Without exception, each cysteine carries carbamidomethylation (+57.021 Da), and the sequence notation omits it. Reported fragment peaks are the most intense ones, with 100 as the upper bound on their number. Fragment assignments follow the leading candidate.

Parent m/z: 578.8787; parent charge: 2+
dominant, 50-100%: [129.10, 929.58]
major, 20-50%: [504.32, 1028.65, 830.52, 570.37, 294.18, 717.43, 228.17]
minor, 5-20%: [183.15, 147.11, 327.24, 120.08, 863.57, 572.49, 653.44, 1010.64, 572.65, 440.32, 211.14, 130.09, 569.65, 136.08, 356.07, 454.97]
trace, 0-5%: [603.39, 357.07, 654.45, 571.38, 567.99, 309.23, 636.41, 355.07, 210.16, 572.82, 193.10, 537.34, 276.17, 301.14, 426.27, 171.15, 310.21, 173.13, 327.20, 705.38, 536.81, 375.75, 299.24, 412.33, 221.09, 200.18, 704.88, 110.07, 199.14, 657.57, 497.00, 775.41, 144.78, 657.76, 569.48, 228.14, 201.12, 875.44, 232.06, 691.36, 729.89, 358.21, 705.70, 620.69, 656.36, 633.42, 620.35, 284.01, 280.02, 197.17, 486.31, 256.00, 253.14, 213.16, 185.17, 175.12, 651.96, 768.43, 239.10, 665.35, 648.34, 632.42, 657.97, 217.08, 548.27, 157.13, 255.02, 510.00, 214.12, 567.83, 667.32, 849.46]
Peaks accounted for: y1 at 147.11 | y2 at 294.18 | y4 at 504.32 | y5 at 603.39 | y6 at 717.43 | y7 at 830.52 | y8 at 929.58 | y9 at 1028.65 | b2 at 228.17 | b3 at 327.24 | b4 at 440.32 | b6 at 653.44 | b7++ at 375.75 | b8 at 863.57 | b9 at 1010.64 | y1-H2O at 129.10 | y1-NH3 at 130.09 | y2-H2O at 276.17 | y4-H2O at 486.31 | b2-H2O at 210.16 | b2-NH3 at 211.14 | b3-H2O at 309.23 | b3-NH3 at 310.21 | b5-NH3 at 537.34 | b6-NH3 at 636.41 | a2 at 200.18 | a3 at 299.24 | a4 at 412.33 | parent-NH3++ at 570.37 | int(VV-CO) at 171.15 | int(VI-CO) at 185.17 | int(VV) at 199.14 | int(VI) at 213.16 | int(NV) at 214.12 | int(IN) at 228.14 | int(VIN) at 327.20 | int(PIF) at 358.21 | int(VVIN) at 426.27 | immonium F at 120.08
Possible identities:
1) KVVINVPIFK [confident]
Modifications: none
Monoisotopic mass: 1155.7380 Da
Precursor error: +4.2 ppm
Protein match: Glutamate--cysteine ligase catalytic subunit (GCLC, P48506)
Location: 200-209
Taxon: Homo sapiens
Observed mass: 1155.743 Da
Order taken from the database: none

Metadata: The analysed material came from Homo sapiens. Fragmentation type: HCD.